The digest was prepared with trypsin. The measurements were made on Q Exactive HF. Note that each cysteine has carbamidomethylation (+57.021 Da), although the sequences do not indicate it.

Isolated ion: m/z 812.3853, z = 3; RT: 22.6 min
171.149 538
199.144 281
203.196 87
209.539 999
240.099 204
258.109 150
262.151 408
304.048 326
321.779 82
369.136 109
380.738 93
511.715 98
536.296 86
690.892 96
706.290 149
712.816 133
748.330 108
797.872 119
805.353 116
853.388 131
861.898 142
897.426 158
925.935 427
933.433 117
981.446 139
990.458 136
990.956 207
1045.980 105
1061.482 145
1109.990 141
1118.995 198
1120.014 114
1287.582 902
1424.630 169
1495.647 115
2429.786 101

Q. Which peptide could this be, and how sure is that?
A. VVEQEGAQVAHPEGAQVAEEDSR - 0.99

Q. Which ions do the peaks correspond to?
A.
m/z 171.149: a2
m/z 199.144: b2
m/z 240.099: int EQ-H2O
m/z 258.109: int EQ
m/z 262.151: y2
m/z 706.290: y6
m/z 712.816: y13^2
m/z 748.330: y14^2
m/z 797.872: y15^2
m/z 805.353: y7
m/z 853.388: y16-NH3^2
m/z 861.898: y16^2
m/z 897.426: y17^2
m/z 925.935: y18^2
m/z 933.433: y8
m/z 981.446: y19-H2O^2
m/z 990.458: y19^2
m/z 990.956: y19^2+i
m/z 1045.980: y20-NH3^2
m/z 1061.482: y10
m/z 1109.990: y21-H2O^2
m/z 1118.995: y21^2
m/z 1287.582: y12
m/z 1424.630: y13

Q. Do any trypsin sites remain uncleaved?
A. No site was missed.

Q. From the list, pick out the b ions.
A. b2.

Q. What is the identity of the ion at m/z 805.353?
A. That's y7 at m/z 805.353, in other words the last 7 residues (VAEEDSR), charge 1+.